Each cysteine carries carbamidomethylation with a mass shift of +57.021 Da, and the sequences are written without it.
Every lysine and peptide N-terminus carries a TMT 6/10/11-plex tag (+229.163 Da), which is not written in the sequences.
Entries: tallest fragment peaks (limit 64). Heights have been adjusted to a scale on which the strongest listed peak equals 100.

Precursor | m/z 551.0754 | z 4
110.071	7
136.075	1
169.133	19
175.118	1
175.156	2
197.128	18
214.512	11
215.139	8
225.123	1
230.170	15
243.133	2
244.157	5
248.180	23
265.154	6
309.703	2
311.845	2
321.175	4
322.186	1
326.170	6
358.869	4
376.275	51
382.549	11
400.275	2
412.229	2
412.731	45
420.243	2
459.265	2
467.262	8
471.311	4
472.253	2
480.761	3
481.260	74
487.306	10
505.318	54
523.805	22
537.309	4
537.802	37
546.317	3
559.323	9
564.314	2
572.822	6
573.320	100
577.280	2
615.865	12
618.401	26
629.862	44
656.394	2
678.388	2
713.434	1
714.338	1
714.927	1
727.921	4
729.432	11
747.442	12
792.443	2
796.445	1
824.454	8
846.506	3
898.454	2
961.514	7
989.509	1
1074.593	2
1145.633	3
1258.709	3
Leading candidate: AVSDADRQRILELEK
Match confidence: toss-up
Other contenders: none found
Observed mass: 2200.272 Da
Explained peaks:
ion	m/z
cleaved tag	230.170
y2-H2O++	244.157
y3++	309.703
y1	376.275
b2	400.275
b3	487.306
y2	505.318
y3	618.401
b11++	727.921
y4-H2O	729.432
y4	747.442
b12++	792.443

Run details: Digest: trypsin.